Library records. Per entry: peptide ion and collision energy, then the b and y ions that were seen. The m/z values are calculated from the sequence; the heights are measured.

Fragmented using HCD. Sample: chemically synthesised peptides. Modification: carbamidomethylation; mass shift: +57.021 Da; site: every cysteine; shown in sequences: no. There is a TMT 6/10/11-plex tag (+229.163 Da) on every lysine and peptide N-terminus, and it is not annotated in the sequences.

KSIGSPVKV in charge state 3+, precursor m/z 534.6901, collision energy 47
294.218 260 b1²⁺
337.734 739 b2²⁺
394.276 280 b3²⁺
422.786 569 b4²⁺
466.302 949 b5²⁺
475.344 999 y2
514.829 140 b6²⁺
564.363 230 b7²⁺
574.413 340 y3
587.428 400 b1
671.465 759 y4
674.460 380 b2
758.497 210 y5
787.544 110 b3
815.519 360 y6
844.566 290 b4
928.603 70 y7
931.598 320 b5
1015.635 130 y8
1127.719 100 b7

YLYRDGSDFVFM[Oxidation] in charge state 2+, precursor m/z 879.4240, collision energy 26
166.053 220 y1
313.122 549 y2
393.234 120 b1
412.190 50 y3
506.318 80 b2
542.785 10 b7²⁺
559.258 60 y4
600.298 999 b8²⁺
669.381 30 b3
673.833 160 b9²⁺
723.367 440 b10²⁺
796.901 509 b11²⁺
818.339 60 y7
940.509 110 b5
1199.589 50 b8
1252.530 10 y10
1346.658 20 b9
1445.726 40 b10

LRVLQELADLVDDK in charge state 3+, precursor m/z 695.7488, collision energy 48
250.181 180 b2²⁺
299.716 40 b3²⁺
343.254 210 b1
356.258 60 b4²⁺
376.276 999 y1
420.287 210 b5²⁺
484.808 549 b6²⁺
491.303 400 y2
499.355 90 b2
541.350 210 b7²⁺
576.869 120 b8²⁺
606.330 320 y3
634.382 350 b9²⁺
705.398 130 y4
711.508 80 b4
818.482 40 y5
839.566 60 b5
968.609 140 b6
1267.757 110 b9

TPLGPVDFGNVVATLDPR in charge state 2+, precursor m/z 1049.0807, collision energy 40
175.119 220 y1
272.172 999 y2
331.218 220 b1
541.355 70 b3
598.376 60 b4
601.330 10 y5
672.367 20 y6
771.436 20 y7
794.497 20 b6
909.524 40 b7
1041.569 10 y10
1188.637 40 y11
1227.657 10 b10
1303.664 10 y12

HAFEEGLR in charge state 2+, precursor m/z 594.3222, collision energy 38
175.119 999 y1
288.203 60 y2
345.224 849 y3
357.692 160 b4²⁺
367.229 769 b1
422.214 90 b5²⁺
438.266 629 b2
450.724 210 b6²⁺
474.267 500 y4
507.266 20 b7²⁺
585.335 390 b3
603.310 100 y5
714.377 360 b4
750.378 230 y6
821.415 579 y7
843.420 240 b5
900.441 350 b6

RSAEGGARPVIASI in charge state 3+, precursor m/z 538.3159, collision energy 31
132.102 500 y1
219.134 999 y2
237.155 71 b2²⁺
337.195 285 b4²⁺
442.272 143 y9²⁺
507.786 143 b8²⁺
605.846 71 b10²⁺
662.388 214 b11²⁺
697.907 500 b12²⁺
741.423 285 b13²⁺

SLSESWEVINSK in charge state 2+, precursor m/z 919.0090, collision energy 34
317.202 759 b1
376.276 549 y1
430.286 559 b2
463.308 639 y2
517.318 370 b3
577.351 999 y3
646.361 589 b4
690.435 599 y4
733.393 420 b5
789.503 380 y5
918.546 659 y6
1048.515 519 b7
1104.625 130 y7
1147.583 340 b8
1191.657 170 y8
1260.667 140 b9
1320.700 40 y9
1374.710 50 b10
1407.732 60 y10
1461.742 20 b11

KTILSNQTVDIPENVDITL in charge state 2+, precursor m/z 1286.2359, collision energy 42
132.102 20 y1
233.150 140 y2
587.428 999 b1
688.476 839 b2
722.450 60 b9²⁺
779.964 739 b10²⁺
801.560 699 b3
914.644 519 b4
1001.676 240 b5
1115.719 330 b6
1243.777 210 b7
1344.825 90 b8
1443.894 40 b9
1558.921 220 b10

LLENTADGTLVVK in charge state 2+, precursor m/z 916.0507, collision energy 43
343.254 999 b1
376.276 729 y1
456.338 509 b2
475.344 480 y2
574.413 240 y3
585.381 390 b3
687.497 90 y4
699.424 300 b4
788.544 40 y5
800.472 160 b5
845.566 220 y6
871.509 70 b6
960.593 70 y7
986.536 260 b7
1031.630 50 y8
1043.557 100 b8
1144.605 150 b9
1246.720 30 y10
1257.689 60 b10
1356.757 40 b11

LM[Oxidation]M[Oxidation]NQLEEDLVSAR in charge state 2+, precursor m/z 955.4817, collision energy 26
175.119 220 y1
246.156 60 y2
333.188 170 y3
343.254 330 b1
432.257 70 y4
490.290 90 b2
545.341 999 y5
637.325 40 b3
660.367 180 y6
751.368 30 b4
784.358 20 y13²⁺
789.410 180 y7
879.427 70 b5
918.453 100 y8
992.511 80 b6
1031.537 100 y9
1121.553 80 b7
1159.595 40 y10
1250.596 40 b8
1273.638 80 y11
1365.623 250 b9
1420.674 40 y12
1478.707 40 b10
1567.709 50 y13
1577.775 50 b11
1664.807 10 b12
1735.844 10 b13

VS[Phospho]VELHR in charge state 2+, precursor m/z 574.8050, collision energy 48
175.119 999 y1
312.178 140 y2
329.239 220 b1
425.262 220 y3
496.237 10 b2
554.305 50 y4
653.373 40 y5
724.348 30 b4

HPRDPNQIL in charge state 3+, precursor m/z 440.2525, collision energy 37
132.102 170 y1
184.118 50 b1²⁺
245.186 30 y2
310.695 50 b3²⁺
367.229 240 b1
368.209 480 b4²⁺
416.735 70 b5²⁺
473.756 999 b6²⁺
537.786 659 b7²⁺
594.328 10 b8²⁺
620.383 10 b3
735.410 20 b4
946.506 60 b6
1074.564 10 b7

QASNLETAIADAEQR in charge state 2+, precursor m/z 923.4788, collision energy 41
175.119 470 y1
303.178 719 y2
358.229 709 b1
429.266 300 b2
432.220 40 y3
503.257 999 y4
516.298 200 b3
618.284 70 y5
630.341 460 b4
689.321 60 y6
743.425 180 b5
802.405 40 y7
872.468 170 b6
873.442 90 y8
973.515 110 b7
974.490 110 y9
1044.552 90 b8
1103.533 40 y10
1157.636 20 b9
1216.617 30 y11
1330.660 20 y12
1343.700 20 b11
1417.692 30 y13
1488.729 40 y14
1671.839 20 b14

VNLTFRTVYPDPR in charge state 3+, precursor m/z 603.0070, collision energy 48
175.119 649 y1
272.172 999 y2
329.239 60 b1
443.282 90 b2
480.795 30 b6²⁺
556.366 60 b3
580.853 10 b8²⁺
657.413 70 b4
804.482 20 b5